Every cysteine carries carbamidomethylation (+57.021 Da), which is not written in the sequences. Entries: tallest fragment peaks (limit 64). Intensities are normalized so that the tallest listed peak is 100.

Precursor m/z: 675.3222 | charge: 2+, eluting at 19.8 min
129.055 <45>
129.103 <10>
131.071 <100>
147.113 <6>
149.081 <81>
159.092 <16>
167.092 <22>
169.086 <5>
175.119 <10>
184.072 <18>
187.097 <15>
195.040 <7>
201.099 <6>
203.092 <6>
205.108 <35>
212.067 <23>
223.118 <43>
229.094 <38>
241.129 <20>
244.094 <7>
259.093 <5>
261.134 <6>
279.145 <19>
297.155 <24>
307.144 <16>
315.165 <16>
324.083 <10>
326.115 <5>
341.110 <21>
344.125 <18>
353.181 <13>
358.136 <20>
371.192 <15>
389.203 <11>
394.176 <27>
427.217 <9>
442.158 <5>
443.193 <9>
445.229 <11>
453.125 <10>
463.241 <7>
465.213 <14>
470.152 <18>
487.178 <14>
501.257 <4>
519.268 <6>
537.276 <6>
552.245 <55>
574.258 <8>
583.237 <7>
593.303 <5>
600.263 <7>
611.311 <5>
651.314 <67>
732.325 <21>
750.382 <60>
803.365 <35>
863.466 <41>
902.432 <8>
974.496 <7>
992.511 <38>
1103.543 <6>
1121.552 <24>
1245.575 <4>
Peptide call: NNEELVVSASCK, 99%
Modifications: only the fixed ones
Matched intensity: 43%
Cleavages seen: 10 of 11
Precursor neutral mass: 1348.630 Da
Order not fixed by the main ion series: none
Peak identities: y1-H2O 129.103, y1 147.113, a2 201.099, b2-NH3 212.067, b2 229.094, internal-NE 244.094, internal-EE 259.093, y2 307.144, b3-NH3 341.110, b3 358.136, y3 394.176, y4 465.213, b4-NH3 470.152, b4 487.178, y5 552.245, b5-NH3 583.237, b5 600.263, y6 651.314, y7 750.382, y8 863.466, y9-H2O 974.496, y9 992.511, y10-H2O 1103.543, y10 1121.552

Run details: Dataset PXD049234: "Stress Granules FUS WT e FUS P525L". The sample comes from Homo sapiens. Recorded for this sample: material: stress granule immunoprecipitate; genotype: FUS wild type; treatment: anti-GFP pull-down (GFP-G3BP1); stress: sodium arsenite 0.5 mM. The enzyme used for digestion was trypsin. Run on Orbitrap Exploris 480, fragmented with HCD.